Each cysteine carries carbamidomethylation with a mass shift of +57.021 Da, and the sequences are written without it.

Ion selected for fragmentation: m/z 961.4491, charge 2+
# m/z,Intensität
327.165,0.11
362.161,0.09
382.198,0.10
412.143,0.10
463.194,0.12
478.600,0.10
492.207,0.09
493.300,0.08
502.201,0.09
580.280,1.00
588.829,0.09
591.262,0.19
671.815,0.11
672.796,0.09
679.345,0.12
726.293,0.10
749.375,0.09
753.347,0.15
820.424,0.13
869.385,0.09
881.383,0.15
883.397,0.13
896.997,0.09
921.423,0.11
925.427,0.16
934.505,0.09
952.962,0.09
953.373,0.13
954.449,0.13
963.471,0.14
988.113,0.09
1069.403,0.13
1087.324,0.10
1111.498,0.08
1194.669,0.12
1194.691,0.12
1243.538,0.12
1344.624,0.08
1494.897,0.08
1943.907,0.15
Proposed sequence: MTQIMFETFNVPAMYV, uncertain
Neutral mass: 1920.884 Da
Peak identities: 580.280 y(5), 679.345 y(6), 881.383 b(7), 1243.538 b(10), 1111.498 b(9)-H2O, 492.207 ETFN internal

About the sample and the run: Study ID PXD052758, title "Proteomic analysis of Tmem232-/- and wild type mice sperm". Origin (species): Mus musculus. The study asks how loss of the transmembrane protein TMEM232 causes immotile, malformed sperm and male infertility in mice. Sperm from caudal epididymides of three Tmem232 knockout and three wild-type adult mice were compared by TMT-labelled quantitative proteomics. Conditions of this sample: material: sperm from caudal epididymis; time: 8 weeks old; multiplexed genotypes: Tmem232 knockout and wild type. The digesting enzyme was trypsin. The mass spectrometer used for acquisition was timsTOF Pro. Multiply charged fragments may be listed at their singly charged m/z, since the data were charge-deconvoluted.